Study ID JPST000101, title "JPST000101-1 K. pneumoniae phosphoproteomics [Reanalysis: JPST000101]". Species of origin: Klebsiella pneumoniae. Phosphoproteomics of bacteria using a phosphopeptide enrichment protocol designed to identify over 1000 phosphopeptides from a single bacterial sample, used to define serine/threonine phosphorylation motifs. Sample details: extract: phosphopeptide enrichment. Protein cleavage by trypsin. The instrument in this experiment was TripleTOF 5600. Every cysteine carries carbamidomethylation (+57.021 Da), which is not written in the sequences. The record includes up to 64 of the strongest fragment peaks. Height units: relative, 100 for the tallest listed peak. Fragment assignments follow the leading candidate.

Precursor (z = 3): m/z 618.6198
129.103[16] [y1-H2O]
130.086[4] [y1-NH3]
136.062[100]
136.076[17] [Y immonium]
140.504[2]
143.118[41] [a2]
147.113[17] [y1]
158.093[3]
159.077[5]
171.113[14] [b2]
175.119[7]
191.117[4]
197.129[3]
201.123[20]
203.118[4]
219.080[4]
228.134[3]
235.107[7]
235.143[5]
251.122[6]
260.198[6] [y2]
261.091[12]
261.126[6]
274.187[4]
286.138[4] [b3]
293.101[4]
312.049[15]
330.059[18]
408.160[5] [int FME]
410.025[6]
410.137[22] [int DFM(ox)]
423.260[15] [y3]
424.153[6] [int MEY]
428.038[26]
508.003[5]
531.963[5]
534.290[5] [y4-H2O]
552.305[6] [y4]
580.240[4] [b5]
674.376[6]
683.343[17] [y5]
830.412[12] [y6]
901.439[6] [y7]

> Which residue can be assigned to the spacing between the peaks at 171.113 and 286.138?
The match is aspartate (D): gap 115.025, residue mass 115.027.

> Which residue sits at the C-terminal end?
K (lysine).

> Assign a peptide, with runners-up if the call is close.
{"AVDFM(ox)ASSQAFMEYLK": "99%"}

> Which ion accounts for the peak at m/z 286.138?
m/z 286.138 is labelled b3, which refers to the first 3 residues (AVD), charge 1+.